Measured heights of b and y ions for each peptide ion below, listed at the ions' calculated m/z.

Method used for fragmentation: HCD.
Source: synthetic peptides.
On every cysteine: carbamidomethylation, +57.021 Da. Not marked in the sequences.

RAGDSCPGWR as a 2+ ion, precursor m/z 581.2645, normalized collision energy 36
762.335  999 y6+
400.194  919 b4+
175.119  549 y1+
801.331  470 b8+
647.257  420 b6+
1005.421  380 y9+
934.384  260 y8+
515.273  200 y4+
987.410  130 b9+
675.303  60 y5+
487.226  50 b5+

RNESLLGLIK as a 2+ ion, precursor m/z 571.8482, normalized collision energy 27
883.500  999 b8+
996.584  639 b9+
147.113  549 y1+
770.416  549 b7+
260.197  380 y2+
385.711  160 b7++
430.302  120 y4+
713.394  120 b6+
442.253  110 b8++
600.310  90 b5+
400.194  50 b3+
543.386  40 y5+
743.503  40 y7+
357.201  30 b6++
373.281  30 y3+
498.795  30 b9++
986.588  30 y9+

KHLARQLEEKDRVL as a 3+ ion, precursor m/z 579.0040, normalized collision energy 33
735.425  999 y12++
803.955  679 y13++
678.883  386 y11++
387.271  107 y3+
266.161  93 b2+
502.298  53 y4+
630.393  53 y5+
759.436  53 y6+
379.245  40 b3+
488.788  40 b8++
553.309  40 b9++
132.102  27 y1+
424.267  27 b7++
643.365  27 y10++
888.479  27 y7+
367.725  13 b6++
380.222  13 y6++
617.357  13 b10++
674.870  13 b11++

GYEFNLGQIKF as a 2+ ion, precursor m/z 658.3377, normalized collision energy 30
221.092  999 b2+
294.181  889 y2+
592.345  669 y5+
966.541  669 y8+
819.472  509 y7+
1095.583  450 y9+
350.135  440 b3+
705.429  300 y6+
407.265  190 y3+
166.086  140 y1+
724.330  90 b6+
535.324  60 y4+
1022.494  60 b9+
497.203  40 b4+
909.410  40 b8+
410.240  20 y7++
483.774  20 y8++
611.246  20 b5+
781.352  20 b7+

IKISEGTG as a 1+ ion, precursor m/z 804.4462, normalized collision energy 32
355.270  999 b3+
242.186  979 b2+
563.267  519 y6+
571.345  410 b5+
691.362  400 y7+
450.183  370 y5+
729.414  290 b7+
628.366  250 b6+
442.302  220 b4+
234.108  190 y3+
363.151  150 y4+

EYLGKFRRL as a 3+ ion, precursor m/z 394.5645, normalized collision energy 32
388.748  999 y6++
445.290  559 y7++
526.822  90 y8++
360.237  30 y5++
296.190  20 y4++
288.203  10 y2+

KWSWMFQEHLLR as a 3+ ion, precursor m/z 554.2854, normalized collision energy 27
673.837  999 y10++
766.877  799 y11++
667.389  310 y5+
538.346  300 y4+
942.516  280 y7+
630.321  260 y9++
795.447  250 y6+
537.282  210 y8++
401.287  170 y3+
719.333  170 b5+
471.761  160 y7++
1073.556  150 y8+
269.677  140 y4++
288.203  130 y2+
175.119  90 y1+
315.182  90 b2+
866.402  80 b6+
398.227  40 y6++
588.293  40 b4+
1123.503  40 b8+
1259.635  40 y9+
334.198  30 y5++
402.214  30 b3+
687.327  30 b10++
994.460  30 b7+
1346.667  30 y10+
433.705  10 b6++
743.869  10 b11++